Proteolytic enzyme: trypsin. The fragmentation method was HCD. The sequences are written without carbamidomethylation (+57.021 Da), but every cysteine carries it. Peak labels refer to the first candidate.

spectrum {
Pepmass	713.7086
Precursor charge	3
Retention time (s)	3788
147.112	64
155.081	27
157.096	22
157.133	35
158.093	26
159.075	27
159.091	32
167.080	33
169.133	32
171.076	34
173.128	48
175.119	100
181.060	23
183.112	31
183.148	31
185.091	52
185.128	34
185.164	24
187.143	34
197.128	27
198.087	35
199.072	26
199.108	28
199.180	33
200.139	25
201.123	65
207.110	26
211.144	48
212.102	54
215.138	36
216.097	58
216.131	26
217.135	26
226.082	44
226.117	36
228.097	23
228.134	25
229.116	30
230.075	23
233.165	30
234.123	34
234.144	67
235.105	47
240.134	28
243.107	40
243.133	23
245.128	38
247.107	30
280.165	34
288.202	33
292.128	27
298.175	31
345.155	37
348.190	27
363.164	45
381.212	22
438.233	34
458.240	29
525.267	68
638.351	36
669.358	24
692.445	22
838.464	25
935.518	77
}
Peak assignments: y1 at 147.112; b2-H2O at 198.087; b2-NH3 at 199.072; b2 at 216.097; y2-H2O at 216.131; y2 at 234.144; internal-PSL-H2O at 280.165; internal-SGF at 292.128; internal-PSL at 298.175; b3-H2O at 345.155; internal-SFL at 348.190; b3 at 363.164; y3 at 381.212; y4 at 438.233; b4-H2O at 458.240; y5 at 525.267; y6 at 638.351; y8 at 838.464; y9 at 935.518
Possible peptides:
1. QSFLLSGTQNQPSLLSGFSK: 99%
Mods: none; Monoisotopic mass: 2138.1008 Da; Mass error: +1.5 ppm; Bonds covered: 10 of 19; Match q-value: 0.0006; Measured neutral mass: 2138.104 Da; Order not shown by the fragments: Q1-S2, L4-Q11, S13-L14